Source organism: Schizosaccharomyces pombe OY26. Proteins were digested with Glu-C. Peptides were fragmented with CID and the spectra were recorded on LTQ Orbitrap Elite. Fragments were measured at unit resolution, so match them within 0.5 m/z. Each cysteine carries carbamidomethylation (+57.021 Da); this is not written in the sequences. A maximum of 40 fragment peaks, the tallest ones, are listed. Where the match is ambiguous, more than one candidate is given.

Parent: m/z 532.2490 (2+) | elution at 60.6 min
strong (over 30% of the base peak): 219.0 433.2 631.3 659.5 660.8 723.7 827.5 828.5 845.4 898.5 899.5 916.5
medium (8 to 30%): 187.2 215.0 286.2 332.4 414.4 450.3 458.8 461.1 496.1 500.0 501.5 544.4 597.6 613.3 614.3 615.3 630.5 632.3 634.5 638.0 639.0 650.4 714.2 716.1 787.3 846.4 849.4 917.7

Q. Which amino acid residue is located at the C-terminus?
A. Glutamate (E)

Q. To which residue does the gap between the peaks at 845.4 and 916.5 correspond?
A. The gap amounts to 71.1; the matching residue is alanine (A) at residue mass 71.0.

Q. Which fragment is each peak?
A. 187.2 = a2; 215.0 = b2; 219.0 = y2; 433.2 = y4; 544.4 = b5; 613.3 = b6-H2O; 614.3 = b6-NH3; 631.3 = b6; 632.3 = b6 13C; 827.5 = b8-H2O; 845.4 = b8; 846.4 = b8 13C; 849.4 = y8; 898.5 = b9-H2O; 899.5 = b9-NH3; 916.5 = b9

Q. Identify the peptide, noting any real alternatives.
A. {"DVSQNSTIAE": 0.99}

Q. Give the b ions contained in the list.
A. b2, b5, b6, b8 and b9.